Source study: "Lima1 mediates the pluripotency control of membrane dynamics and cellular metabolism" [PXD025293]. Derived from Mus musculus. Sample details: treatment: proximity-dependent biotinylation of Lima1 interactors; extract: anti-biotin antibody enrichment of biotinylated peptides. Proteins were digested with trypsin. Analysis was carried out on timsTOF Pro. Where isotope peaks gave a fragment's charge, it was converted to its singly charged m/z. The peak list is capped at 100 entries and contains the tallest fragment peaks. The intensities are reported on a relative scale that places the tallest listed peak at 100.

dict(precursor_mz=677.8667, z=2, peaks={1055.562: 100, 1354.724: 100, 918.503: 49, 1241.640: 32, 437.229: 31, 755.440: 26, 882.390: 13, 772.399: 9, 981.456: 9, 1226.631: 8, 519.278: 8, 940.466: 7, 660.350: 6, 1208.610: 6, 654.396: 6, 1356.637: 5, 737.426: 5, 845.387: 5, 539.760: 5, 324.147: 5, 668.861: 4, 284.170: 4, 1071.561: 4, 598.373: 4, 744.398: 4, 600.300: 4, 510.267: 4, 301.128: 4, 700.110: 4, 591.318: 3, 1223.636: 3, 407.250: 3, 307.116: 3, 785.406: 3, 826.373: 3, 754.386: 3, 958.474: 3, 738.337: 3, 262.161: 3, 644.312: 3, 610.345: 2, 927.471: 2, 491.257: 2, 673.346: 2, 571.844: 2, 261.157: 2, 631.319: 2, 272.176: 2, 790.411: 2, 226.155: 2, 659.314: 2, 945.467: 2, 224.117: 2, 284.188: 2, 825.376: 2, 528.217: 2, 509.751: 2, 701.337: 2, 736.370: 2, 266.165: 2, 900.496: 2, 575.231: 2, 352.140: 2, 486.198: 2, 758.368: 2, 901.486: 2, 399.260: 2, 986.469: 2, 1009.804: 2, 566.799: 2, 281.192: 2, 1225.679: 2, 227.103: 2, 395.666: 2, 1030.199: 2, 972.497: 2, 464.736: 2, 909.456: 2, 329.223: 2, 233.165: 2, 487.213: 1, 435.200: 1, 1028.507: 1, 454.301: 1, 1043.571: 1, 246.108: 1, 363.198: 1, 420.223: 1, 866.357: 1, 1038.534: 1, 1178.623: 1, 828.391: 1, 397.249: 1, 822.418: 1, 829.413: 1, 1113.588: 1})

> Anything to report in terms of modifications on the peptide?
No, there is none to report.

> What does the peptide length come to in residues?
The peptide is 11 residues long.

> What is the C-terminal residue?
K (lysine).

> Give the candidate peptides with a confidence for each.
IWHYTGSLLHK
Conf.: very strong, 99%

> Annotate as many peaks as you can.
284.170 is y2, 397.249 is y3, 654.396 is y6, 755.440 is y7, 918.503 is y8, 1055.562 is y9, 1241.640 is y10, 437.229 is b3, 600.300 is b4, 701.337 is b5, 758.368 is b6, 845.387 is b7, 958.474 is b8, 1071.561 is b9, 1208.610 is b10, 737.426 is y7-18, 900.496 is y8-18, 901.486 is y8-17, 1038.534 is y9-17, 519.278 is y9-18^2, 1223.636 is y10-18, 940.466 is b8-18, 272.176 is a2, 673.346 is a5, 1043.571 is a9, 668.861 is p-18^2, 1354.724 is p, 246.108 is internal-TGS, 301.128 is internal-HY, 324.147 is internal-WH

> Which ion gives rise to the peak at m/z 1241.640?
m/z 1241.640 corresponds to y10, i.e. the last 10 residues (WHYTGSLLHK), charge 1+.